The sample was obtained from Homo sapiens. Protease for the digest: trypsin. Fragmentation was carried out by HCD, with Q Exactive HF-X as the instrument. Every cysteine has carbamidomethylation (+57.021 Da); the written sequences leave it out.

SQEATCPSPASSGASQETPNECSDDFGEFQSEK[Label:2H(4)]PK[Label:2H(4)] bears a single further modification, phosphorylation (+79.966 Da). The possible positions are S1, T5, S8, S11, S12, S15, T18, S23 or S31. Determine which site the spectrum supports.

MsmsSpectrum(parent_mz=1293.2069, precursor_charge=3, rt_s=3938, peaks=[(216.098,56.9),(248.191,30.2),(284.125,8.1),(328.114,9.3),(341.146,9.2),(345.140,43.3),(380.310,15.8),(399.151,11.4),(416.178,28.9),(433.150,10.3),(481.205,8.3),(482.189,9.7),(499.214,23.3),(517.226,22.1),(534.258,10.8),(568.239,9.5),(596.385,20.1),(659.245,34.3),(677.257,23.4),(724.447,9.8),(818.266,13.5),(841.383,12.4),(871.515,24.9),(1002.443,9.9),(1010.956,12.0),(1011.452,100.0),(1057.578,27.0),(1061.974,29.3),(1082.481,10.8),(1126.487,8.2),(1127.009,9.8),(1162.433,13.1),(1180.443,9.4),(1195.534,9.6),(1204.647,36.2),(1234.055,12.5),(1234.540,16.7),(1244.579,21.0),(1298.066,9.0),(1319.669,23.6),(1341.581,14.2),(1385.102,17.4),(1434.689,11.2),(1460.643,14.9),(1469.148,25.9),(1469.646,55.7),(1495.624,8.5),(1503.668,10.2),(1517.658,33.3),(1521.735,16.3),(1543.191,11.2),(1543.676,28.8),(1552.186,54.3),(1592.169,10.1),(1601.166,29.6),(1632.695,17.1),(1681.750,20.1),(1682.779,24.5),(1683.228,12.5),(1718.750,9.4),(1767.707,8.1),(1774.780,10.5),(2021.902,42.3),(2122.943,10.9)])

It sits on S8: SQEATCPS[Phospho]PASSGASQETPNECSDDFGEFQSEK[Label:2H(4)]PK[Label:2H(4)]. Localization to S8 is in line with b5 at 517.226, b6 at 677.257 and y29^2 at 1601.166; localization to T5 is not. ion(s): y25^2 at 1385.102 and y27^2 at 1469.148 | fits: S8 | does not fit: S11. Looking at y24^2 at 1341.581, y25^2 at 1385.102 and y27^2 at 1469.148, the match is with S8, not with S12.

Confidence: near certain, 99%
Peak assignments: {"y2": 248.191, "y3": 380.310, "y5": 596.385, "y6": 724.447, "y7": 871.515, "y9": 1057.578, "y10": 1204.647, "y11": 1319.669, "y12": 1434.689, "y13": 1521.735, "y14": 1681.750, "y14^2": 841.383, "y17": 2021.902, "y17^2": 1011.452, "y18": 2122.943, "y18^2": 1061.974, "y19^2": 1126.487, "y21^2": 1234.055, "y23^2": 1298.066, "y24^2": 1341.581, "y25^2": 1385.102, "y27^2": 1469.148, "y29^2": 1601.166, "b2": 216.098, "b3": 345.140, "b4": 416.178, "b5": 517.226, "b6": 677.257, "y17-18^2": 1002.443, "y27-17^2": 1460.643, "y28-98^2": 1503.668, "y29-98^2": 1552.186, "y29-18^2": 1592.169, "b3-17": 328.114, "b4-17": 399.151, "b5-18": 499.214, "b6-18": 659.245, "internal-PNE": 341.146, "internal-PS[Phospho]PA": 433.150, "internal-FGEF": 481.205, "y27^2+i": 1469.646}